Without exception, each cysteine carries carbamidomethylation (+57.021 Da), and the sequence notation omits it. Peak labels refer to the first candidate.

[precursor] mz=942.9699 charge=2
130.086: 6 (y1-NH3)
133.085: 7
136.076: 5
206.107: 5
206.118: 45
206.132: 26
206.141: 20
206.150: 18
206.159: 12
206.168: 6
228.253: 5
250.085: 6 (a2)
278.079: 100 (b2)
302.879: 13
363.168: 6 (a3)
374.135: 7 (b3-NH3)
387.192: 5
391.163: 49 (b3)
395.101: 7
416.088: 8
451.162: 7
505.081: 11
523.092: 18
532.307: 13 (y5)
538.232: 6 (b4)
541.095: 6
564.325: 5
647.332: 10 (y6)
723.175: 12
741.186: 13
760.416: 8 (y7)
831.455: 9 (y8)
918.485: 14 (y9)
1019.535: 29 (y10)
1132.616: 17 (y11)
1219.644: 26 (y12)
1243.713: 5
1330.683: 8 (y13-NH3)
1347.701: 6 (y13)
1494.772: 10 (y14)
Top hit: M(+31.99)NLFQSITSALDNSLAK
P(correct): 85%
Elemental formula: C80H133N21O29S
Share of listed intensity explained: 56%
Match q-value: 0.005
Protein: 2-oxoisovalerate dehydrogenase subunit beta, mitochondrial (Bckdhb, Q6P3A8)
Protein positions: 69-85
Taxon: Mus musculus
Measured neutral mass: 1883.925 Da
Stretches of unproven order: M1-N2, N13-K17

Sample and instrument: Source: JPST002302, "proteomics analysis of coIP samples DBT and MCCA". Sample: Mus musculus. Experimental condition: genotype: wild type; treatment: anti-DBT antibody pull-down. The protein sample was treated with trypsin for digestion. How were the spectra acquired? On Q Exactive, using HCD.